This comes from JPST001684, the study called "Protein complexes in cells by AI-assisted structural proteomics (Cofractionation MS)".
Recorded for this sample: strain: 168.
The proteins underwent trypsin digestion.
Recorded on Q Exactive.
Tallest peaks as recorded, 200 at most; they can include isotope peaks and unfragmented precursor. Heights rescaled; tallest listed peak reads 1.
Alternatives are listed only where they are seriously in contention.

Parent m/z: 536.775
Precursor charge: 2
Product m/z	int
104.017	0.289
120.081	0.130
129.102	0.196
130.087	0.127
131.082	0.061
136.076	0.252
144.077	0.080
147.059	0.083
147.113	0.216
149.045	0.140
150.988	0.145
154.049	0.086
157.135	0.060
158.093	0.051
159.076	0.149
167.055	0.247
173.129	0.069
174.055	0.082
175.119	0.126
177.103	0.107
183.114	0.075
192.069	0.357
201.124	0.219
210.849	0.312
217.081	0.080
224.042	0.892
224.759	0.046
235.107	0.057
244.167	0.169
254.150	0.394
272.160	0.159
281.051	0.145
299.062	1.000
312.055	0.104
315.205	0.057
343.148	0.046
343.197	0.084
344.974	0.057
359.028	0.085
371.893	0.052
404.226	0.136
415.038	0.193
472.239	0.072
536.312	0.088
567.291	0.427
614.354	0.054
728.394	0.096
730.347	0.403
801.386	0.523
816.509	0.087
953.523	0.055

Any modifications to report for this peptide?
No, none to report.

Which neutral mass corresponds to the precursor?
1071.535 Da, the result of (m/z minus 1.00728) times 2.

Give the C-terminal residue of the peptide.
Arginine (R).

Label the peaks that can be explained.
175.119: y1+ +R, 404.226: y4+ +AAS, 567.291: y5+ +Y, 730.347: y6+ +Y, 801.386: y7+ +A, 159.076: b2+ +AS, 272.160: b3+ +L, 343.197: b4+ +A, 158.093: y1-NH3+, 254.150: b3-H2O+, 131.082: a2+, 244.167: a3+, 315.205: a4+, 136.076: Imm-Y

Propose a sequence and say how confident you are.
1) ASLAYYAASR - 99%

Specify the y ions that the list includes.
y1, y4, y5, y6 and y7.

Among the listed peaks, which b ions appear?
b2, b3 and b4.

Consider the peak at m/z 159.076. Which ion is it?
The ion b2+ accounts for m/z 159.076: the first 2 residues (AS), charge 1+.